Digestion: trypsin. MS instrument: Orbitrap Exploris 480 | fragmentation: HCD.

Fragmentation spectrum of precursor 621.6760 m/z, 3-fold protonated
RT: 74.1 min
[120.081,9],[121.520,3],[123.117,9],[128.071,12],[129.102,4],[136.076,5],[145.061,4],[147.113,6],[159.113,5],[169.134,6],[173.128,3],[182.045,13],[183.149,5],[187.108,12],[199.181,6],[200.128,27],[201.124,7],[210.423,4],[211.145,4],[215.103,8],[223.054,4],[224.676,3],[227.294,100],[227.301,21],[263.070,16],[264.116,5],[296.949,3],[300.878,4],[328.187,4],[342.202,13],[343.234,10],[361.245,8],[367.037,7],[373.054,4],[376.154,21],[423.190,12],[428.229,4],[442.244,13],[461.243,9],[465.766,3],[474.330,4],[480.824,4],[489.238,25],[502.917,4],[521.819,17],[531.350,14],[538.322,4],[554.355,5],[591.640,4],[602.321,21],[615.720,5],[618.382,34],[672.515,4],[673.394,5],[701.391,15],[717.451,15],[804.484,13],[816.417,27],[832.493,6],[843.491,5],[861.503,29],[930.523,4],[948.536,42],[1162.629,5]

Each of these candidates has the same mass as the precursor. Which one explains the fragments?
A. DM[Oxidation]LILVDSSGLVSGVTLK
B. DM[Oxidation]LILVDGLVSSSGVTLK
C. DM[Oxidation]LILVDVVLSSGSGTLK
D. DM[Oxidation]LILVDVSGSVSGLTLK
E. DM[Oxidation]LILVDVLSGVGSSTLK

Option: D; peptide: DM[Oxidation]LILVDVSGSVSGLTLK. The b and y ions that match come to 9 for A, 9 for B, 10 for C, 16 for D and 10 for E.

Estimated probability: 0.99
Explained peaks: 129.10 (y1-H2O+) | 145.06 (SG internal) | 147.11 (y1+) | 159.11 (VS-CO internal) | 187.11 (VS internal) | 215.10 (VD internal) | 263.07 (b2+) | 328.19 (LVD internal) | 343.23 (y3-H2O+) | 361.25 (y3+) | 376.15 (b3+) | 461.24 (a4+) | 465.77 (y10-H2O++) | 474.33 (y4+) | 489.24 (b4+) | 531.35 (y5+) | 538.32 (b5-CH4SO+) | 602.32 (b5+) | 618.38 (y6+) | 673.39 (a6+) | 701.39 (b6+) | 717.45 (y7+) | 804.48 (y8+) | 816.42 (b7+) | 843.49 (y9-H2O+) | 861.50 (y9+) | 930.52 (y10-H2O+) | 948.54 (y10+) | 1162.63 (y12+)